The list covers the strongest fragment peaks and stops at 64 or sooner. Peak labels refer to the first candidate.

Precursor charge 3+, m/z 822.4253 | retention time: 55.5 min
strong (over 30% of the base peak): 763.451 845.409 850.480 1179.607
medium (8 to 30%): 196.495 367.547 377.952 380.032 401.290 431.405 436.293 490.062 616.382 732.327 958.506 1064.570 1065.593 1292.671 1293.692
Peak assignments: 401.290 (y3), 616.382 (y5), 732.327 (b7), 763.451 (y6), 845.409 (b8), 850.480 (y7), 958.506 (b9), 1064.570 (y9), 1179.607 (y10), 1292.671 (y11)
Possible peptides:
1. M[Oxidation]LAGIDDLLSQLDDVSFSQLLR, 0.90
Calculated monoisotopic mass: 2464.2519 Da
Backbone bonds with an ion: 10 of 21
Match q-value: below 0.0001
Source protein: 50S ribosomal protein L29 (FEAC_23590, A0A0D8FRI3)
Residues: 10-31
Protein's organism: Ferrimicrobium acidiphilum

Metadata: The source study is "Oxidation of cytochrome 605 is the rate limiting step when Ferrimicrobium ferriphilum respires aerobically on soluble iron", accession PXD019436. Sample organism: Ferrimicrobium acidiphilum DSM 19497. Experimental condition: strain: DSM 19497; material: cells. Proteins were subjected to digestion with trypsin. Fragment spectra were generated by HCD and measured on Orbitrap Fusion.